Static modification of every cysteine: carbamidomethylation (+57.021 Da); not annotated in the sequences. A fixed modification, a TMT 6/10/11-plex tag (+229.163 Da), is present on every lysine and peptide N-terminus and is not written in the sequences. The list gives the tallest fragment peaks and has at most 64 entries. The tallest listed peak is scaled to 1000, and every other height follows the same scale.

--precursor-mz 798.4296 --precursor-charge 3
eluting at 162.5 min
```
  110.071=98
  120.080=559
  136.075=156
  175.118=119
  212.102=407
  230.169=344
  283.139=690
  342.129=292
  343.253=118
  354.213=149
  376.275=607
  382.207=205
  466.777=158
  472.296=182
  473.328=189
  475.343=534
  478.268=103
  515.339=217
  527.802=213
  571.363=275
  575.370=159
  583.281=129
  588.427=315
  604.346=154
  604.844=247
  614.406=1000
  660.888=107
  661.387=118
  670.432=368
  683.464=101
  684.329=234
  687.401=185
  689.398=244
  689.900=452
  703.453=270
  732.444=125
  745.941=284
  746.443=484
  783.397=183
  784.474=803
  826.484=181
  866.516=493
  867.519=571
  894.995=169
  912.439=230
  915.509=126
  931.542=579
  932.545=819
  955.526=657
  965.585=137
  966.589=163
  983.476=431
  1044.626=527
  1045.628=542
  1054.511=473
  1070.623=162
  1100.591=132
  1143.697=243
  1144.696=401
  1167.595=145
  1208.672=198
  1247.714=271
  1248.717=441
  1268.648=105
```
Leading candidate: VSVVPDEVATIAAEVTSFSSR
Estimated probability: 99%
Modifications: only the fixed ones | Calculated monoisotopic mass: 2392.2689 Da | Protein match: FAD synthase (FLAD1, A0ABI7YX31) | Protein's organism: Felis catus | Measured neutral mass: 2392.267 Da | Residues whose order the peaks leave open: V1-V3, P5-D6, V8-A9, S17-S20
Identified fragments:
```
  110.071=98 (unassigned)
  120.080=559 (immonium F)
  136.075=156 (unassigned)
  175.118=119 (y1)
  212.102=407 (unassigned)
  230.169=344 (cleaved tag)
  283.139=690 (y5-H2O^2+)
  342.129=292 (internal-PDE)
  343.253=118 (unassigned)
  354.213=149 (unassigned)
  376.275=607 (unassigned)
  382.207=205 (unassigned)
  466.777=158 (unassigned)
  472.296=182 (unassigned)
  473.328=189 (unassigned)
  475.343=534 (unassigned)
  478.268=103 (unassigned)
  515.339=217 (b3)
  527.802=213 (unassigned)
  571.363=275 (unassigned)
  575.370=159 (unassigned)
  583.281=129 (y5)
  588.427=315 (unassigned)
  604.346=154 (unassigned)
  604.844=247 (unassigned)
  614.406=1000 (b4)
  660.888=107 (unassigned)
  661.387=118 (unassigned)
  670.432=368 (unassigned)
  683.464=101 (unassigned)
  684.329=234 (y6)
  687.401=185 (unassigned)
  689.398=244 (unassigned)
  689.900=452 (unassigned)
  703.453=270 (unassigned)
  732.444=125 (unassigned)
  745.941=284 (unassigned)
  746.443=484 (unassigned)
  783.397=183 (y7)
  784.474=803 (unassigned)
  826.484=181 (b6)
  866.516=493 (unassigned)
  867.519=571 (unassigned)
  894.995=169 (unassigned)
  912.439=230 (y8)
  915.509=126 (unassigned)
  931.542=579 (unassigned)
  932.545=819 (unassigned)
  955.526=657 (b7)
  965.585=137 (unassigned)
  966.589=163 (unassigned)
  983.476=431 (y9)
  1044.626=527 (unassigned)
  1045.628=542 (unassigned)
  1054.511=473 (y10)
  1070.623=162 (unassigned)
  1100.591=132 (unassigned)
  1143.697=243 (unassigned)
  1144.696=401 (unassigned)
  1167.595=145 (y11)
  1208.672=198 (b10-H2O)
  1247.714=271 (unassigned)
  1248.717=441 (unassigned)
  1268.648=105 (y12)
```

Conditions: Sample species: Felis catus. The protease used was trypsin. The measurements were made on Orbitrap Fusion Lumos.